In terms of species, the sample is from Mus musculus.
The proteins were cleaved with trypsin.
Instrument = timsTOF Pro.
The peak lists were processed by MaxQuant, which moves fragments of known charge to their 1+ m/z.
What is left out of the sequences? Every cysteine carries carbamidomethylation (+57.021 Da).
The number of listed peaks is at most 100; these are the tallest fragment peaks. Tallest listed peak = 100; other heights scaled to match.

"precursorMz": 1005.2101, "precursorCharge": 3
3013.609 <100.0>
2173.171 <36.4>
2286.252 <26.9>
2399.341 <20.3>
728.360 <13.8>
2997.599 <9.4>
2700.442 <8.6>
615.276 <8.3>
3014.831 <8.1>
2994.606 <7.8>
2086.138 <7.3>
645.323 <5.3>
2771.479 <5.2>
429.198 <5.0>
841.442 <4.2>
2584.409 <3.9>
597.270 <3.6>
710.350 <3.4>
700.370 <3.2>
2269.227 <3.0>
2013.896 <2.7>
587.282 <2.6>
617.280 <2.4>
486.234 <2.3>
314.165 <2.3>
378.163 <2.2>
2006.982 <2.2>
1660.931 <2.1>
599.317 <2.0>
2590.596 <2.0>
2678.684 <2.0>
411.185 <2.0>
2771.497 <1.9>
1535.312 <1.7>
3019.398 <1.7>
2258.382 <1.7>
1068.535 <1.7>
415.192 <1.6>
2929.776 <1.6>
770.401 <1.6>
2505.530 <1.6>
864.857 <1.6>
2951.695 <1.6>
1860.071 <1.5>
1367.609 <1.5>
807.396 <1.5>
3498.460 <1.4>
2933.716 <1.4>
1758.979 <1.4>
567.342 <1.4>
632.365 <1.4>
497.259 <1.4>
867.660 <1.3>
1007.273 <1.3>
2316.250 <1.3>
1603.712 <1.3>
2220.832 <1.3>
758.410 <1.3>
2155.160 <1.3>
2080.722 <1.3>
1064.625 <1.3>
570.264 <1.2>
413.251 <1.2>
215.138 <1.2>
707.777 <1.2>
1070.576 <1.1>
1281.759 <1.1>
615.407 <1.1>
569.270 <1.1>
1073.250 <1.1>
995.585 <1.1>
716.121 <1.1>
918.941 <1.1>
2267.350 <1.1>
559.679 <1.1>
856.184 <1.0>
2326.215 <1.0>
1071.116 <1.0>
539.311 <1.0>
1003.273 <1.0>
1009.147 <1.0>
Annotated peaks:
615.407,y5
1758.979,y15
2086.138,y18 +NNV
2173.171,y19 +S
2286.252,y20 +I
2399.341,y21 +L
2700.442,y23 +DW
2771.479,y24 +A
429.198,b4
615.276,b5 +W
728.360,b6 +L
841.442,b7 +I
2155.160,y19-H2O
2269.227,y20-NH3
411.185,b4-H2O
597.270,b5-H2O
710.350,b6-H2O
215.138,a2
587.282,a5
700.370,a6
3013.609,prec
413.251,internal-WLI
415.192,internal-SNNV
486.234,internal-LADW
Possible peptides: {"ELADWLISNNVVEHIFGPNLHIEIIK": "90%"}
PTMs: none; Error: +0.4 ppm; From protein: Ubiquitin carboxyl-terminal hydrolase 34 (Usp34, Q6ZQ93); Position in protein: 364-389; Protein's organism: Mus musculus; Observed mass: 3012.608 Da; Residues whose order the peaks leave open: E1-L2, N9-V11, V12-H21, I22-K26